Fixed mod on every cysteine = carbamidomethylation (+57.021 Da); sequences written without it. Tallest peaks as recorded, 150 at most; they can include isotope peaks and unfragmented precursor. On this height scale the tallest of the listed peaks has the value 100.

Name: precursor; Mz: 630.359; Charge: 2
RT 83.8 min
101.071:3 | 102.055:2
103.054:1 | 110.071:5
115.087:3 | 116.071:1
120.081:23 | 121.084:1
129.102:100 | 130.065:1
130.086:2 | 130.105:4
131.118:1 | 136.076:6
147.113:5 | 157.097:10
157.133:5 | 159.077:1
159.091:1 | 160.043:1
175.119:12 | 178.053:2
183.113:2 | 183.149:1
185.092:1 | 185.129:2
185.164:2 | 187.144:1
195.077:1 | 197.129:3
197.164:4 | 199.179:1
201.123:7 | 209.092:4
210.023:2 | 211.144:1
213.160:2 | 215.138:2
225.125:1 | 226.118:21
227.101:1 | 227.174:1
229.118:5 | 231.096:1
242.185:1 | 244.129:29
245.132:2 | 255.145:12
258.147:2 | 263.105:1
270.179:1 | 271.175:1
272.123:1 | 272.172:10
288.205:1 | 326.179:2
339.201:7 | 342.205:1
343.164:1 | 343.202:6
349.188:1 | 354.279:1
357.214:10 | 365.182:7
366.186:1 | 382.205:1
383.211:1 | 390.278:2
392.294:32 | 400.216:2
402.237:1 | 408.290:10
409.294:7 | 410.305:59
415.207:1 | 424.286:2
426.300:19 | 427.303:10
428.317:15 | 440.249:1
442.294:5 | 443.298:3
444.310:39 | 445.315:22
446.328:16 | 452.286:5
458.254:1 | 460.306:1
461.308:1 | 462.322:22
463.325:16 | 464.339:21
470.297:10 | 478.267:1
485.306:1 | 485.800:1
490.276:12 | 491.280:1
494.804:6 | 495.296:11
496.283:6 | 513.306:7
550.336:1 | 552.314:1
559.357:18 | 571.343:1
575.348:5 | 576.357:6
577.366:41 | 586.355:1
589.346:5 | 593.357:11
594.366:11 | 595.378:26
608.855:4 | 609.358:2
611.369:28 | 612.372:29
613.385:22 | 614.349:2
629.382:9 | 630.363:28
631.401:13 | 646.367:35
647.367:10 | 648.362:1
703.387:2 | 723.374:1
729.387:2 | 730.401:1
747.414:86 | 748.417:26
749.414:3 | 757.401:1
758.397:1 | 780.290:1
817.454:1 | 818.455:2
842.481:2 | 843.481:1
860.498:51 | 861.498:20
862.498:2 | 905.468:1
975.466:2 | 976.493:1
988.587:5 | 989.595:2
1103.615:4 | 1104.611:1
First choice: (carb)-LDKLTGVFAPR
Posterior probability: 99%
Modifications: carbamylation on the N-terminus | Monoisotopic mass: 1258.7034 Da | Intensity explained: 45% | Neutral mass: 1258.703 Da | Order not shown by the fragments: F8-A9
Assigned peaks: y_1 (175.119); y_2 (272.172); y_4 (490.276); y_5 (589.346); y_6 (646.367); y_7 (747.414); y_8 (860.498); y_9 (988.587); y_9++ (494.804); y_10 (1103.615); y_10++ (552.314); b_1 (157.097); b_2 (272.123); b_3 (400.216); b_4 (513.306); b_5 (614.349); y_2-NH3 (255.145); y_3-NH3 (326.179); y_8-H2O (842.481); y_9-H2O++ (485.800); b_3-H2O (382.205); b_4-H2O (495.296); b_4-NH3 (496.283); a_1 (129.102); a_2 (244.129); a_4 (485.306); a_5 (586.355); prec++ (630.363); internal TG (159.077); internal LT-CO (187.144); internal LT-H2O (197.129); internal LT (215.138); internal KL (242.185); internal TGV (258.147); internal DKL (357.214); imm(F) (120.081); imm(F) isotope (121.084); a_1 isotope (130.105); a_2 isotope (245.132); y_4 isotope (491.280); y_6 isotope (647.367); y_7 isotope (748.417); y_7 2nd isotope (749.414); y_8-H2O isotope (843.481); y_8 isotope (861.498); y_8 2nd isotope (862.498); y_9 isotope (989.595); y_10 isotope (1104.611)

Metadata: In terms of species, the sample is from Homo sapiens. Conditions of this sample: material: colon tissue; method: LC-MS/MS, Q Exactive HF. Fragmentation was carried out by HCD.